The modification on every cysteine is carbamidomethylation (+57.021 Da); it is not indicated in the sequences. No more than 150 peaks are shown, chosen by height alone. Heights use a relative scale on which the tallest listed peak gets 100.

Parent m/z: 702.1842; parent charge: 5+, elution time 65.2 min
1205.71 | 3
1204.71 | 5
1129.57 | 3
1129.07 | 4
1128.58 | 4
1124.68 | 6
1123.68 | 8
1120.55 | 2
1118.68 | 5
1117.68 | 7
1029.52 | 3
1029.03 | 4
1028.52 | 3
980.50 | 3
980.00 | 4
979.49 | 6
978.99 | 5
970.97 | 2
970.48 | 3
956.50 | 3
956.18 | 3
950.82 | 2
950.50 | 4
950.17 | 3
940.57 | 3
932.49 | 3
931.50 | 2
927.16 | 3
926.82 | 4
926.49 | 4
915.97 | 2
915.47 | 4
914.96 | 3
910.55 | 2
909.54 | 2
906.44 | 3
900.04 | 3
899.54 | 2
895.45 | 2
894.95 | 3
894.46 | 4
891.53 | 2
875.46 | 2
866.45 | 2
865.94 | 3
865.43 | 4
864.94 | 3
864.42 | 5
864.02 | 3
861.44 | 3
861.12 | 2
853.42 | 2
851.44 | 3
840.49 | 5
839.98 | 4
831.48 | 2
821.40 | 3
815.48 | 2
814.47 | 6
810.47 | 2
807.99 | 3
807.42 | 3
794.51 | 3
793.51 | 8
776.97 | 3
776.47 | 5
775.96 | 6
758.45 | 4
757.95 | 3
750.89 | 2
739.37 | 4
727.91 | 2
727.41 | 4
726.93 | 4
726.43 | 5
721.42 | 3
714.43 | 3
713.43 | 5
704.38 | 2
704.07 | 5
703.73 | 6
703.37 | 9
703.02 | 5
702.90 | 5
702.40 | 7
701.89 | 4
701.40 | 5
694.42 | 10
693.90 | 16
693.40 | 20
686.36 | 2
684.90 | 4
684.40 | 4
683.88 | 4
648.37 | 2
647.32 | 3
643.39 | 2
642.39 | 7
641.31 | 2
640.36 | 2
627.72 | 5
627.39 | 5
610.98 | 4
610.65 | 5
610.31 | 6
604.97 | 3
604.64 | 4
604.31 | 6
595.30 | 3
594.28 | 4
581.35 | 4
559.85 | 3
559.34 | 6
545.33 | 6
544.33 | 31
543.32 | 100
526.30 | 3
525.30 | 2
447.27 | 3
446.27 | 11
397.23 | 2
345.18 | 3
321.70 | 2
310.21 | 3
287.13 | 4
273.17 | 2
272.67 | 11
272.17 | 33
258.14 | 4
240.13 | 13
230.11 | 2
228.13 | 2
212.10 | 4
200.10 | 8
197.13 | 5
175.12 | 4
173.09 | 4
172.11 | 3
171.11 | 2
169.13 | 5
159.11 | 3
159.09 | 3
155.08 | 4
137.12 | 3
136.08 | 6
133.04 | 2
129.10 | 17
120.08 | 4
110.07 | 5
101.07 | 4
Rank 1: EKSVLTPLRGDVASCNTQVAEKPVLTAVPGITR
Chance of being right: 0.99
Chemical formula: C151H260N44O49S
Precursor error: -2.3 ppm
Intensity explained: 51%
From protein: Zinc finger CCCH domain-containing protein 11A (ZC3H11A, O75152)
Location: 574-606
Measured neutral mass: 3505.885 Da
Stretches of unproven order: E1-K2, V4-V12, S14-C15, N16-T17, A20-E21, P23-L25, G30-T32
Explained peaks: 101.07 (Q immonium), 133.04 (C(cam) immonium), 155.08 (PG internal), 169.13 (PV-CO internal), 171.11 (VA internal), 173.09 (b3++), 175.12 (y1+), 197.13 (PV internal), 212.10 (TQ-H2O internal), 228.13 (QV internal), 230.11 (TQ internal), 240.13 (b2-H2O+), 258.14 (b2+), 272.17 (y5++), 272.67 (y5++ isotope), 273.17 (y5++ 2nd isotope), 310.21 (PVL internal), 321.70 (y6++), 345.18 (b3+), 446.27 (y4+), 447.27 (y4+ isotope), 526.30 (y5-NH3+), 543.32 (y5+), 544.33 (y5+ isotope), 545.33 (y5+ 2nd isotope), 610.31 (b17+++), 610.65 (b17+++ isotope), 610.98 (b17+++ 2nd isotope), 640.36 (b6-H2O+), 642.39 (y6+), 643.39 (y6+ isotope), 648.37 (b12++), 683.88 (b13++), 713.43 (y7+), 714.43 (y7+ isotope), 726.43 (y14++), 726.93 (y14++ isotope), 775.96 (y15++), 776.47 (y15++ isotope), 776.97 (y15++ 2nd isotope), 807.42 (b15++), 814.47 (y8+), 815.48 (y8+ isotope), 831.48 (y16-NH3++), 906.44 (b17-NH3++), 909.54 (y9-H2O+), 910.55 (y9-H2O+ isotope), 914.96 (b17++), 915.47 (b17++ isotope), 915.97 (b17++ 2nd isotope), 970.48 (b18-NH3++), 970.97 (b18-NH3++ isotope), 978.99 (b18++), 979.49 (b18++ isotope), 980.00 (b18++ 2nd isotope), 980.50 (b18++ 3rd isotope), 1028.52 (b19++), 1123.68 (y11+), 1124.68 (y11+ isotope), 1128.58 (b21++)

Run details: Derived from Homo sapiens. Sample details: extract: whole proteome; method: triplex SILAC (light/medium/heavy), basic reversed-phase fractionation, Q Exactive; silac mix: light lenalidomide 1 uM, medium lenalidomide 10 uM, heavy DMSO; fraction: 15. Proteins were subjected to digestion with trypsin. Note that fragmentation was by HCD.